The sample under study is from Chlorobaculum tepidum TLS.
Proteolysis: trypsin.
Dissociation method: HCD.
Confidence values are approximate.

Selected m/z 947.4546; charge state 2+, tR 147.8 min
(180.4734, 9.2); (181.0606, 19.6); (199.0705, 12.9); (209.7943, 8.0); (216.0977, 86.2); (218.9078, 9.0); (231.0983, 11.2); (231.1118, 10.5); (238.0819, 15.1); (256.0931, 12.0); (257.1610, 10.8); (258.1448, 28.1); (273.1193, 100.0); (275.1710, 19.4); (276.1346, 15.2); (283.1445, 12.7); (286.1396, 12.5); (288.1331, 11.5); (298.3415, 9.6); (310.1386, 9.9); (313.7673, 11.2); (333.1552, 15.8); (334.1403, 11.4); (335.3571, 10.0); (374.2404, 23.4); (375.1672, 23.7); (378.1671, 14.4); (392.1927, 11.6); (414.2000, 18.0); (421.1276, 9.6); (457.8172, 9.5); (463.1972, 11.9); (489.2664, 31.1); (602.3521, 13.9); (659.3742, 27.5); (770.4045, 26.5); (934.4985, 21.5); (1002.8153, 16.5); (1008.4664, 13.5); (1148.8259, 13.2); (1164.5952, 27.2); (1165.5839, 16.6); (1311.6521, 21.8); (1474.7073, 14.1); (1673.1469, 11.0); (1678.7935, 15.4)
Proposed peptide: SQGFYFTEFQGLDVQK
Chance of being right: 99%
Other contenders: none close
Mods: none
Molecular formula: C88H124N20O27
Calculated monoisotopic mass: 1892.8945 Da
Explained intensity: 67%
Taxon: Chlorobaculum tepidum
Residues the ladder does not order: S1-Q2, T7-E8, F9-Q10, Q15-K16
Marked peaks: 199.0705 b2-17; 216.0977 b2; 231.0983 internal-TE; 256.0931 b3-17; 257.1610 y2-18; 258.1448 y2-17; 273.1193 b3; 275.1710 y2; 276.1346 internal-FQ; 286.1396 internal-GLD; 333.1552 internal-QGF; 374.2404 y3; 378.1671 internal-FTE; 414.2000 internal-QGLD; 489.2664 y4; 602.3521 y5; 659.3742 y6; 770.4045 y7-17; 934.4985 y8; 1164.5952 y10; 1311.6521 y11; 1474.7073 y12; 1678.7935 y14